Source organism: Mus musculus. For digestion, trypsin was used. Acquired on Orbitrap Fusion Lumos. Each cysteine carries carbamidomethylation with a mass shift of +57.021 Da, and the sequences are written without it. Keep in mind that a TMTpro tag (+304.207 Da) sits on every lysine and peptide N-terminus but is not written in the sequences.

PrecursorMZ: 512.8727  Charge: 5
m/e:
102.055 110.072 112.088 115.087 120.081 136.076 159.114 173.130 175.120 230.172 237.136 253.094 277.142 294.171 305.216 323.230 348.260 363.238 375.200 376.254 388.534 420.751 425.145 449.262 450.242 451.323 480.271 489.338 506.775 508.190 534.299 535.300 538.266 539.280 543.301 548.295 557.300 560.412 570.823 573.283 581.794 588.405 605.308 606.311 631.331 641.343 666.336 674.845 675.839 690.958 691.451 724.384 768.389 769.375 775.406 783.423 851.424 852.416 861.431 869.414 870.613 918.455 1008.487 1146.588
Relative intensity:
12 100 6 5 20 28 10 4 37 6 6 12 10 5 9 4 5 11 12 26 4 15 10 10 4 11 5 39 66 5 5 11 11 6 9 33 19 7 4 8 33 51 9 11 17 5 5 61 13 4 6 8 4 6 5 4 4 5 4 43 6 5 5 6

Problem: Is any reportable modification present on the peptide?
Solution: No modifications to list.

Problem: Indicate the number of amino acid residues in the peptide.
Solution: It has 20 residues.

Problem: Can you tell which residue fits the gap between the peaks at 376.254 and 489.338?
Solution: A gap of 113.084 fits leucine or isoleucine (L/I), residue mass 113.084.

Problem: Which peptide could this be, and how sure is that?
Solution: ALVHDGDTVSVHRPSFYAER - 99%

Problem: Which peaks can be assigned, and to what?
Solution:
ion	m/z
imm H	110.07
b(7)++	506.78
y(11)++	674.85
b(3)	588.41
y(7)	869.41
b(2)	489.34
y(1)	175.12
y(9)++	581.79
b(8)-H2O++	548.30
imm Y	136.08
b(1)	376.25
imm F	120.08
b(8)++	557.30
y(10)++	631.33
b(5)++	420.75
imm E	102.06
internal HD	253.09
y(3)	375.20
y(4)	538.27
b(4)++	363.24
b(6)++	449.26
internal HDGD	425.15
intact tag	305.22
y(12)++	724.38
y(9)-NH3++	573.28
a(3)	560.41
imm R-NH3	112.09
internal VH	237.14
y(11)-NH3++	666.34
b(10)-H2O++	641.34
internal SVHR	480.27
y(8)-NH3	1008.49
internal HR	294.17
y(15)-NH3++	852.42
a(1)	348.26

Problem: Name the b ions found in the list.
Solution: b1, b2, b3, b4, b5, b6, b7 and b8.

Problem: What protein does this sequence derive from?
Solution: Phosphatidylinositol 4-phosphate 5-kinase type-1 gamma (Pip5k1c, O70161), residues 415 to 434.